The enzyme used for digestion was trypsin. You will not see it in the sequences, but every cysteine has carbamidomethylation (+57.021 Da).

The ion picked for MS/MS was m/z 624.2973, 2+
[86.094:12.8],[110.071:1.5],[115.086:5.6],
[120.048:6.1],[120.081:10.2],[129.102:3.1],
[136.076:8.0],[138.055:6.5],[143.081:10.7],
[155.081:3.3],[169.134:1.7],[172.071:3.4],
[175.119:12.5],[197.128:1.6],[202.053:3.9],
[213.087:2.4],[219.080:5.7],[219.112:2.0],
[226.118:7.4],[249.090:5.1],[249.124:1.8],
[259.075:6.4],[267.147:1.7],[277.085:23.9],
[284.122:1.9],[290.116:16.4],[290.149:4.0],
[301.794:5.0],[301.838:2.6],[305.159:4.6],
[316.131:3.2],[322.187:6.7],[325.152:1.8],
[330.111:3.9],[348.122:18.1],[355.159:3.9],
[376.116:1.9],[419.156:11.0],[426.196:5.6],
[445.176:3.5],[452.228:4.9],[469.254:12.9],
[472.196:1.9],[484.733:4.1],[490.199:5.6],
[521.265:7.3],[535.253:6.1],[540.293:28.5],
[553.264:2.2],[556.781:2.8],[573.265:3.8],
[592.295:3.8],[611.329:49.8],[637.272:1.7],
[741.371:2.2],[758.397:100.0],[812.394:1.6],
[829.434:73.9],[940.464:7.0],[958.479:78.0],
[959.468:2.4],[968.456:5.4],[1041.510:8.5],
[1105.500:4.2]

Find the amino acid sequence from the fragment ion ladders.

The precursor at m/z 624.2973, charge 2+, has a neutral mass of 1246.580 Da.

y fragments, read from the C-terminus, starting with one water and one proton (19.018):
y1 175.119: +156.101 = R
y2 322.187: +147.068 = F
y3 469.254: +147.067 = F
y4 540.293: +71.039 = A
y5 611.329: +71.036 = A
y6 758.397: +147.068 = F
y7 829.434: +71.037 = A
y8 958.479: +129.045 = E
Whole peptide (MH+) minus the last y ion: 289.11 = an unassigned stretch

b series (read from the N-terminus; start 1.007, a proton):
b2 143.081: +142.074 = tentatively A + A
b3 290.116: +147.035 = M(+15.99)
b4 419.156: +129.040 = E
b5 490.199: +71.043 = A

Combined: [gap 142.074]M(ox)EAFAAFFR. These steps give only the mass of each gap.

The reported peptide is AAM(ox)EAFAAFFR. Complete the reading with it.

Gap 142.074 -> AA (142.074)
The peptide's calculated mass is 1246.580 Da.

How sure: 99%
Labelled peaks: a2 = 115.086 | Imm-F = 120.081 | b2 = 143.081 | y1 = 175.119 | int AM(ox) = 219.080 | int AF = 219.112 | b3-CH4SO = 226.118 | int M(ox)E-CO = 249.090 | int M(ox)E-H2O = 259.075 | int M(ox)E = 277.085 | b3 = 290.116 | int AFA = 290.149 | y2-NH3 = 305.159 | y2 = 322.187 | int AM(ox)E-H2O = 330.111 | int AM(ox)E = 348.122 | b4-CH4SO = 355.159 | b4 = 419.156 | b5-CH4SO = 426.196 | y3-NH3 = 452.228 | y3 = 469.254 | b5 = 490.199 | y4 = 540.293 | y9 2+ = 553.264 | b6-CH4SO = 573.265 | p-CH4SO 2+ = 592.295 | y5 = 611.329 | y6-NH3 = 741.371 | y6 = 758.397 | y7 = 829.434 | y8-H2O = 940.464 | y8 = 958.479 | y9-CH4SO = 1041.510